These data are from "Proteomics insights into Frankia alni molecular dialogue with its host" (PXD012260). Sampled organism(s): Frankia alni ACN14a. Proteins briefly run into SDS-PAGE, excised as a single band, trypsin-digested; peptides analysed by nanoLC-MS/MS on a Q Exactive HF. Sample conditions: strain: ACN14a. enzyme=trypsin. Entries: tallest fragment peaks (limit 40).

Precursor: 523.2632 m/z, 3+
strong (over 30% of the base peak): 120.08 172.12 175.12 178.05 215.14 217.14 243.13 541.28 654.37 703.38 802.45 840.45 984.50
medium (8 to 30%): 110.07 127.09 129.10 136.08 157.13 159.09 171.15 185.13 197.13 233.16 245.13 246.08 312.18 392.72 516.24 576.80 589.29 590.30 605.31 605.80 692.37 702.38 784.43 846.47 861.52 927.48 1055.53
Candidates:
#1 MLNGPAGSWITQHR [99%]
PTMs: none | Elemental formula: C68H106N22O19S | Explained intensity: 50% | Bond coverage: 11 of 13 | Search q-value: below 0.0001 | Protein match: Aminoglycoside phosphotransferase domain-containing protein (FRAAL4141, Q0RI88) | Location: 428-441
Fragment annotation: 110.07 is imm. H, 159.09 is imm. W, 175.12 is y1, 197.13 is internal-IT-H2O, 215.14 is internal-IT, 217.14 is a2, 245.13 is b2, 312.18 is y2, 541.28 is y4, 576.80 is y10 2+, 605.31 is y11 2+, 605.80 is y11 2+ isotope, 654.37 is y5, 840.45 is y6, 927.48 is y7, 984.50 is y8, 1055.53 is y9